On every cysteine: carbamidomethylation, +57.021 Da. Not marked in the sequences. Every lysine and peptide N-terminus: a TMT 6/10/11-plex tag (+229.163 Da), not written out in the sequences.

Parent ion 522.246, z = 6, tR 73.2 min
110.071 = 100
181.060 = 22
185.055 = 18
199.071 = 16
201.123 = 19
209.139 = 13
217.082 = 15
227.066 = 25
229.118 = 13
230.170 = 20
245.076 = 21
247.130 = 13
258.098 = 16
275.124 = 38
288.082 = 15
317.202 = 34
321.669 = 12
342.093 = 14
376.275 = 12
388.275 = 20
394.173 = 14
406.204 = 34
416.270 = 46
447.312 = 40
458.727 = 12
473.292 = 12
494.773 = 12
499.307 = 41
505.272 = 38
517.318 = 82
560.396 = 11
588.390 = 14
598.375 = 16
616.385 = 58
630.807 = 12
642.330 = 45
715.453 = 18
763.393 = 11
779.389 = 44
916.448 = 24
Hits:
1. SVTVVEDDEDEDGDDLLHHHHVSGSR (0.90)
PTMs: only the fixed ones | Chemical formula: C126[13C]4H199N38[15N]O51 | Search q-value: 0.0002 | Order taken from the database: E6-H18, S23-R26
Peak annotations:
ion	m/z
H immonium	110.071
b3	517.318
b4	616.385
b2	416.270
y6	642.330
y7	779.389
b3-H2O	499.307
int HH	275.124
y5	505.272
y4	406.204
b1	317.202
int ED-H2O	227.066
y8	916.448
int ED	245.076
intact tag	230.170
a2	388.275
int VT	201.123
b5	715.453
b4-H2O	598.375
int ED-CO	217.082
int DGD	288.082
a4	588.390
int HH-CO	247.130
int VE	229.118
y8^2+	458.727
y6^2+	321.669

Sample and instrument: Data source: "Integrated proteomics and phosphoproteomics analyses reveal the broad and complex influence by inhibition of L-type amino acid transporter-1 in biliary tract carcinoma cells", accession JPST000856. The biological source of the sample is Homo sapiens. The protease here was trypsin. Tandem mass spectra were obtained on Q Exactive.